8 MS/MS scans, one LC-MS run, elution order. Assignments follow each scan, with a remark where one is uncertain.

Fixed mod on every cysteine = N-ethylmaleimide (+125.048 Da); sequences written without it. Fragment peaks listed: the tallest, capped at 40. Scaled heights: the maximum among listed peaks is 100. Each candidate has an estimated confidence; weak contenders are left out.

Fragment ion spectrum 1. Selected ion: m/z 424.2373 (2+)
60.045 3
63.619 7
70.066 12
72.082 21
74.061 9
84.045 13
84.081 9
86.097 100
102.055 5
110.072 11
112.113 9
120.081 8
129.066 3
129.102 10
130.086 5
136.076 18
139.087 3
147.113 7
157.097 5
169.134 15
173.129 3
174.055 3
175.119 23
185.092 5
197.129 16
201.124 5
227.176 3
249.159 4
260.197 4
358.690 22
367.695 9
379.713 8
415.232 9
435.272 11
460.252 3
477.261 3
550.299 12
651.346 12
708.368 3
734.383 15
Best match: [Delta:H(2)C(2)]-LGTDFIR 65% / other 35%
Observed mass: 846.460 Da
Annotated peaks:
74.061 immonium T
86.097 immonium L/I
112.113 a1
120.081 immonium F
169.134 a2
175.119 y1
197.129 b2
415.232 prec-H2O++
435.272 y3
550.299 y4
651.346 y5
708.368 y6

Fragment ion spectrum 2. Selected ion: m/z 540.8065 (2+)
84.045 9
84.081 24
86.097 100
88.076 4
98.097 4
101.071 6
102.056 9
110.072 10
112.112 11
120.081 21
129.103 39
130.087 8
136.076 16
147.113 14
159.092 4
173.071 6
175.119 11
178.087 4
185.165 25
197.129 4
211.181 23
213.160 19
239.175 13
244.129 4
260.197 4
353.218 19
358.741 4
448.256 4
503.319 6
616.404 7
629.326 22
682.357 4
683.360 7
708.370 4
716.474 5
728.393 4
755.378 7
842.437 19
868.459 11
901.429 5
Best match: [Delta:H(2)C(2)]-VLNVPVEER 85% / other 15%
Observed mass: 1079.598 Da; Order not fixed by the main ion series: V1-L2, P5-E8
Annotated peaks:
84.045 immonium E-H2O
86.097 immonium L/I
98.097 a1
102.056 immonium E
175.119 y1
197.129 int VP
211.181 a2
239.175 b2
353.218 b3
629.326 y5
728.393 y6
842.437 y7

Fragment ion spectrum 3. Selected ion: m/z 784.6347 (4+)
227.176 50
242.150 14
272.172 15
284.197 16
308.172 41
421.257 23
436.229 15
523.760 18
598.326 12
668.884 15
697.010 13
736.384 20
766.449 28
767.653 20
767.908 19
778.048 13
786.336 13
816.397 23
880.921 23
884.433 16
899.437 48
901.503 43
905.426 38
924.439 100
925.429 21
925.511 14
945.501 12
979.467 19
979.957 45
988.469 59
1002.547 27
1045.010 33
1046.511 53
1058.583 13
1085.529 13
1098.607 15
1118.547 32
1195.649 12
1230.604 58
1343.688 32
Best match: GLHLPM[Oxidation]AYFLQSEACHHLEESSKLPR picked at isotope +1 98%
Formula: C139H212N38O41S2; Observed mass: 3134.510 Da (M+1 peak); Order not fixed by the main ion series: G1-H3, P5-A7, A14-H16, E19-L24, P25-R26
Annotated peaks:
242.150 int LQ
272.172 y2
308.172 b3
421.257 b4
523.760 b9++
598.326 y10++
697.010 y17+++
736.384 b7
816.397 y13++
880.921 y14++
899.437 b8
905.426 y22+++
924.439 y15++
945.501 y8
979.467 y16-H2O++
979.957 y16-NH3++
988.469 y16++
1045.010 y17++
1046.511 b9
1058.583 y9
1118.547 y18++
1195.649 y10

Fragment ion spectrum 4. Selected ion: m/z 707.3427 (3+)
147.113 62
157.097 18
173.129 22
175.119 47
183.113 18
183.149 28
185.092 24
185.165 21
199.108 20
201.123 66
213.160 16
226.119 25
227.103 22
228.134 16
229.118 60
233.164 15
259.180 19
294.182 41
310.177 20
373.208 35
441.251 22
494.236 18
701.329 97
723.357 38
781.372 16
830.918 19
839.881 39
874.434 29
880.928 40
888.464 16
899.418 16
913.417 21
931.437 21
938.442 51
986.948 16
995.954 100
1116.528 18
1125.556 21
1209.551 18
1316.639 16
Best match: KDDSIDAIRQYEEDFFK picked at isotope +1 90%
Formula: C94H139N23O33; Observed mass: 2119.006 Da (M+1 peak); Order not fixed by the main ion series: S4-D6, A7-D14
Annotated peaks:
147.113 y1
173.129 int SI-CO
183.113 int SI-H2O
201.123 int SI
226.119 b2-H2O
227.103 b2-NH3
229.118 int ID
294.182 y2
441.251 y3
701.329 prec-NH3+++
723.357 y11++
839.881 b14++
880.928 y14++
913.417 b15++
938.442 y15++
986.948 b16++
995.954 y16++
1125.556 b10-NH3

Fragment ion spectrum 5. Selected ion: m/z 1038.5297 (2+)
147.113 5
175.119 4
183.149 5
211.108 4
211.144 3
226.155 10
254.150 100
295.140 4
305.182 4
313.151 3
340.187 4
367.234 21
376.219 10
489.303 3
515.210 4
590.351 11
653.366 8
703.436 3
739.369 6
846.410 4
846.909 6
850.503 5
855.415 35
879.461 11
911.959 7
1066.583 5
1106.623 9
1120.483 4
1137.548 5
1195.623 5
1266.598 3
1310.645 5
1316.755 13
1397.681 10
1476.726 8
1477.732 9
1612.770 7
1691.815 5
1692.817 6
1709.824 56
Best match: [Delta:H(2)C(2)]-INIPSQSDESEFITIAGTK 80% / other 20%
Observed mass: 2075.045 Da
Annotated peaks:
147.113 y1
183.149 int IP-CO
211.144 int IP
226.155 a2
254.150 b2
295.140 int PSQ-H2O
305.182 y3
313.151 int PSQ
367.234 b3
376.219 y4
489.303 y5
515.210 int PSQSD
590.351 y6
703.436 y7
846.410 y16-H2O++
846.909 y16-NH3++
850.503 y8
855.415 y16++
911.959 y17++
1066.583 y10
1195.623 y11
1310.645 y12
1397.681 y13
1612.770 y15
1691.815 y16-H2O
1692.817 y16-H2O isotope
1709.824 y16

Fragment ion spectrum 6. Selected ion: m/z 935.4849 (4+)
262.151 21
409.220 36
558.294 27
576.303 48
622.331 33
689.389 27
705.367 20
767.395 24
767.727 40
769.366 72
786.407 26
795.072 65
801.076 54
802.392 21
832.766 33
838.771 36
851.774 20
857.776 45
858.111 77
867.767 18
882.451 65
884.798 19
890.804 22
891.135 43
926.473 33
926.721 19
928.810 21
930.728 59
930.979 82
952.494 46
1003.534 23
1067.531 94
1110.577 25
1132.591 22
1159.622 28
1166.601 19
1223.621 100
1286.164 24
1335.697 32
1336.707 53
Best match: ETLTGKDLAHALDKLADHQNQTIGVNALM[Oxidation]NVFSR picked at isotope +2 90%
Formula: C160H262N48O53S; Observed mass: 3737.910 Da (M+2 peak); Order not fixed by the main ion series: E1-Q21, N30-V31, S33-R34
Annotated peaks:
262.151 y2
409.220 y3
622.331 y5
705.367 y6-CH4SO
767.395 b21+++
767.727 b21+++ isotope
769.366 y6
801.076 b22+++
838.771 b23+++
857.776 b24+++
858.111 b24+++ isotope
882.451 y7
890.804 b25+++
891.135 b25+++ isotope
928.810 b26+++
930.728 prec-NH3++++
930.979 prec-NH3++++ isotope
952.494 b27+++
1003.534 y9-CH4SO
1067.531 y9
1159.622 y11-CH4SO
1166.601 y10
1223.621 y11
1286.164 b24++
1335.697 b25++
1336.707 y12

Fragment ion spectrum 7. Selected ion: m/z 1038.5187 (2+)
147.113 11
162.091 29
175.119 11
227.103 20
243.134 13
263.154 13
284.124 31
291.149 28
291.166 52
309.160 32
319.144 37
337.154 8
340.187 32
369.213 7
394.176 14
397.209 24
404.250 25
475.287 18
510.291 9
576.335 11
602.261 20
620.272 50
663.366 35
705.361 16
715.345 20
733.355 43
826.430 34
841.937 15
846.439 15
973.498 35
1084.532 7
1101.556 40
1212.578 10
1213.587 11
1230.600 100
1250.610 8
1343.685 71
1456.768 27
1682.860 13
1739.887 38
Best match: [Acetyl]-FFGPELIEQFYSTAIGSK 55% / other 45%
Observed mass: 2075.023 Da
Annotated peaks:
147.113 y1
162.091 a1
227.103 int PE
243.134 int EL
284.124 int GPE
291.166 y3
309.160 a2
319.144 b2-H2O
337.154 b2
340.187 int PEL
394.176 b3
397.209 int GPEL
404.250 y4
475.287 y5
576.335 y6
602.261 b5-H2O
620.272 b5
663.366 y7
705.361 a6
715.345 b6-H2O
733.355 b6
826.430 y8
841.937 y15++
846.439 b7
973.498 y9
1084.532 y10-NH3
1101.556 y10
1212.578 y11-H2O
1213.587 y11-H2O isotope
1230.600 y11
1250.610 b10
1343.685 y12
1456.768 y13
1682.860 y15
1739.887 y16

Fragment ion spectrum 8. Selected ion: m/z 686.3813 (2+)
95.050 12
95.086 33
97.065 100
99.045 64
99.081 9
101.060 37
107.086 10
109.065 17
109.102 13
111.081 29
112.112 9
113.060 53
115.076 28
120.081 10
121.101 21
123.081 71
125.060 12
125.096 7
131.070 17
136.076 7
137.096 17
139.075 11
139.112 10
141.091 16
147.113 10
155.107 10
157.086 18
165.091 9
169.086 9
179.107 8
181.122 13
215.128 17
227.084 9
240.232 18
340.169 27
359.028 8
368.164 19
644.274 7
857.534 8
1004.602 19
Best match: [Delta:H(2)C(2)]-ICFELLELLK 40% / other 60%
Observed mass: 1370.748 Da
Annotated peaks:
112.112 a1
120.081 immonium F
147.113 y1
340.169 a2
368.164 b2
644.274 b4
857.534 y7
1004.602 y8

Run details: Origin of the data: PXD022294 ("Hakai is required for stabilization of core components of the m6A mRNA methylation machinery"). Sample from Drosophila melanogaster. The study asks how the E3 ubiquitin ligase Hakai contributes to the m6A mRNA methyltransferase complex in Drosophila S2R+ cells. Proteome analyses compared Hakai-depleted cells with lacZ dsRNA control cells using SILAC forward and reverse label swaps, and label-free proteomes were acquired for control knockdowns. The sample: strain: S2R+; material: cells; genotype: control knockdown (lacZ dsRNA). Peptides were generated by digestion with trypsin. Spectra were recorded on Q Exactive Plus using HCD fragmentation.